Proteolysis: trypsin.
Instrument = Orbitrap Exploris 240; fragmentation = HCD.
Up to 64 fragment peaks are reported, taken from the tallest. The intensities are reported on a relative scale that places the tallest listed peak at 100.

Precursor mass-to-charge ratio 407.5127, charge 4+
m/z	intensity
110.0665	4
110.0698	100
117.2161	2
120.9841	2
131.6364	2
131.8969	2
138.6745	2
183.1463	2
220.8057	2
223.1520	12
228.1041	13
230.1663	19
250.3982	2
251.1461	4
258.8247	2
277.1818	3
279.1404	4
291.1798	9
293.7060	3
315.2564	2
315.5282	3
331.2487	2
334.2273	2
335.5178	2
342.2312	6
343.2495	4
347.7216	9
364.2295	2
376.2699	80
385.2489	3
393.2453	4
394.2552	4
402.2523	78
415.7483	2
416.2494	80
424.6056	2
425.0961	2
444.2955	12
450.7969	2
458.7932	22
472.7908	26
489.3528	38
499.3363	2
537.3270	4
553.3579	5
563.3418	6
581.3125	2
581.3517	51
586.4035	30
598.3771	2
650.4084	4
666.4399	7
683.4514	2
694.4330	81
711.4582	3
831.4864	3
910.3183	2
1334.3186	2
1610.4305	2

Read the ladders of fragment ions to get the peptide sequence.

Charge 4+ and m/z 407.5127 put the neutral mass of the precursor at 1626.022 Da.

Reading from the C-terminal end, the y series starts at water plus a proton (19.018):
y1 376.2699: +357.2521 = K(+229.16)
y2 489.3528: +113.0829 = L/I
y3 586.4035: +97.0507 = P
y4 683.4514: +97.0479 = P
Taking the last y ion from MH+ leaves 943.58 = an unresolved gap

Beginning at a proton (1.007), read the b ions from the N-terminus:
b1 343.2495: +342.2422 = L/I with the terminal +229.16
b2 444.2955: +101.0460 = T
b3 581.3517: +137.0562 = H
b4 694.4330: +113.0813 = L/I
b5 831.4864: +137.0534 = H

Given the precursor mass, the b ion at 831.4864 and the y ion at 683.4514 break bonds that are 113.10 apart: L/I

The spectrum is assigned to [TMT6plex]-LTHLHLPPLK[TMT6plex], calculated mass 1626.039 Da. The steps do not tell L from I, so the letters chosen there are not shown by the ladders.

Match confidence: 0.99
Labelled peaks:
immonium H 110.0698
b4 694.4330
b5++ 416.2494
y1 376.2699
b3 581.3517
y2 489.3528
y3 586.4035
b6++ 472.7908
cleaved tag 230.1663
b2 444.2955
internal HL-CO 223.1520
b3++ 291.1798
b4++ 347.7216
a4 666.4399
b3-H2O 563.3418
y4++ 342.2312
a3 553.3579
internal HL 251.1461
b1 343.2495
b5 831.4864
y3++ 293.7060
b6+++ 315.5282
y4 683.4514
a1 315.2564
internal LHL 364.2295